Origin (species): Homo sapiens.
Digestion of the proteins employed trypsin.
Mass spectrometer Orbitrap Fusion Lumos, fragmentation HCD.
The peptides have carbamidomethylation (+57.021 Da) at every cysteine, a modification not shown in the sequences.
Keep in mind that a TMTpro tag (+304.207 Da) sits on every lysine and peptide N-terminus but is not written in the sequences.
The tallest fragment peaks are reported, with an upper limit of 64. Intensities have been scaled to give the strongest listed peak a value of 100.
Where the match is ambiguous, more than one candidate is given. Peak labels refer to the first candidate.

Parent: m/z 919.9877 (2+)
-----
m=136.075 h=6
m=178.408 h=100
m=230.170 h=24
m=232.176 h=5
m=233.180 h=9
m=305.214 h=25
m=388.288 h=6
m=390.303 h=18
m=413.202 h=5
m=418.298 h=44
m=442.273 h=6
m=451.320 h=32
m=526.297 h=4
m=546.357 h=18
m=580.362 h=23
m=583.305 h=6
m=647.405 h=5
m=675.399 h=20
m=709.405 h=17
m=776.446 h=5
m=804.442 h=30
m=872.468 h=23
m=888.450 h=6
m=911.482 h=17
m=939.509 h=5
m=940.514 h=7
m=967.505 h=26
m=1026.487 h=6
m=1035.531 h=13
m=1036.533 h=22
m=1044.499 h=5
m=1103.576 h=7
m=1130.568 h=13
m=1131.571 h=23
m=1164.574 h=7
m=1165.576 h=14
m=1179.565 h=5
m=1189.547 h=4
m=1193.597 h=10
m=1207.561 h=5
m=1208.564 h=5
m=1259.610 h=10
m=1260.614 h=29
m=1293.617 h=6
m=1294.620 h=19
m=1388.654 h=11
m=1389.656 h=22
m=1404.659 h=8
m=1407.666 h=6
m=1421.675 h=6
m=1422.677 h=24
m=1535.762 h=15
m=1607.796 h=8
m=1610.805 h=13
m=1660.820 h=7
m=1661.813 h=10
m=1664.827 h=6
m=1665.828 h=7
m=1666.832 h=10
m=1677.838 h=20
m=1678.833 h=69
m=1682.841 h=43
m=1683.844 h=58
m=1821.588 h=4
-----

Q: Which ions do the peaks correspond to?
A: y1 +K 451.320, y2 +E 580.362, y3 +E 709.405, y4 +Y 872.468, y5 +Y 1035.531, y6 +E 1164.574, y7 +E 1293.617, y8 +Q 1421.675, b1 +L 418.298, b2 +Q 546.357, b3 +E 675.399, b4 +E 804.442, b5 +Y 967.505, b6 +Y 1130.568, b7 +E 1259.610, b8 +E 1388.654, y8-NH3 1404.659, a1 390.303, a3 647.405, a4 776.446, a5 939.509, imm Y 136.075, whole tag 305.214

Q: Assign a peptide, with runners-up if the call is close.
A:
  LQEEYYEEK: near certain

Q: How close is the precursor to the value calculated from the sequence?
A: +0.7 ppm, based on a calculated m/z of 919.9870.